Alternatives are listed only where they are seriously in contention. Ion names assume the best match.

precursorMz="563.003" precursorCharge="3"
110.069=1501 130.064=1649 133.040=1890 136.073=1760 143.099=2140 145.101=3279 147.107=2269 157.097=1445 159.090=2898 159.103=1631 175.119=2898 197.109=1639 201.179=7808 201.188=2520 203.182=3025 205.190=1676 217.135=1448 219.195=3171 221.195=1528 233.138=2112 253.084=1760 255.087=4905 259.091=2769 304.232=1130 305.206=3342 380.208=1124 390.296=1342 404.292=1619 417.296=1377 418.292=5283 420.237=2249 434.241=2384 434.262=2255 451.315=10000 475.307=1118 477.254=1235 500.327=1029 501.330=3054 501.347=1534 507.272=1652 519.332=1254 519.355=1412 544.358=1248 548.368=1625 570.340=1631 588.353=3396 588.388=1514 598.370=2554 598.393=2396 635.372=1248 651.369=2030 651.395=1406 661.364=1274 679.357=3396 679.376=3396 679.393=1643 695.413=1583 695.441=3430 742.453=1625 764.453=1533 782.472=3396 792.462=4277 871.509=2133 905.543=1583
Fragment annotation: 451.315 y1; 418.292 b1; 792.462 b4; 695.441 y3; 679.376 b3; 782.472 y4; 501.330 b2-H2O; 598.393 y2; 905.543 b5; 661.364 b3-H2O
Leading candidate: [+304.2054]-LTC[+57.0215]IISPFK[+304.2054] (prob. 99%)
Elemental formula: C64[13C]14H131N17[15N]2O19S
Cleavages seen: 7 of 8
Order taken from the database: T2-C3

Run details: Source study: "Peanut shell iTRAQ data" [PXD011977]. Species sampled: Arachis hypogaea. Sample conditions: run type: fraction series; material: shell; extract: high-pH reversed-phase peptide fraction; itraq channels: mixed treatment conditions. Protein digestion was performed with trypsin. The experiment used TripleTOF 5600 as its mass spectrometer.